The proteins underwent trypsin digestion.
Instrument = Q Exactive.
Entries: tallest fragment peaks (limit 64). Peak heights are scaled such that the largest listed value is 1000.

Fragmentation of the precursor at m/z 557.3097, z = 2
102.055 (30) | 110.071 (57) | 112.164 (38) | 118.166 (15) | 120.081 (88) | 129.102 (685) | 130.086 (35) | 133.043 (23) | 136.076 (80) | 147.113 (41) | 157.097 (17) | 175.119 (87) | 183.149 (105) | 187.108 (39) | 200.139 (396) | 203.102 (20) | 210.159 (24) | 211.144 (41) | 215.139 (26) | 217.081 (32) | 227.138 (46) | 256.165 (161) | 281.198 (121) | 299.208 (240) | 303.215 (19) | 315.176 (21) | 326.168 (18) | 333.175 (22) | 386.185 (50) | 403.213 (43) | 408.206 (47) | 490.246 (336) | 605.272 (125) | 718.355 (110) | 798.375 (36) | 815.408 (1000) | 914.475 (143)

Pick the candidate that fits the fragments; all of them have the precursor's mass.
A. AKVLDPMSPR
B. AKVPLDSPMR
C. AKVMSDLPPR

Option B. The number of matched b and y ions is 7 for A, 10 for B and 6 for C.

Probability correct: 99%
Peak assignments:
- y1 +R, 175.119
- y3 +PM, 403.213
- y4 +S, 490.246
- y5 +D, 605.272
- y6 +L, 718.355
- y7 +P, 815.408
- y7^2, 408.206
- y8 +V, 914.475
- b2 +AK, 200.139
- b3 +V, 299.208
- y3-17, 386.185
- y7-17, 798.375
- b3-18, 281.198
- int PL-28, 183.149
- int PL, 211.144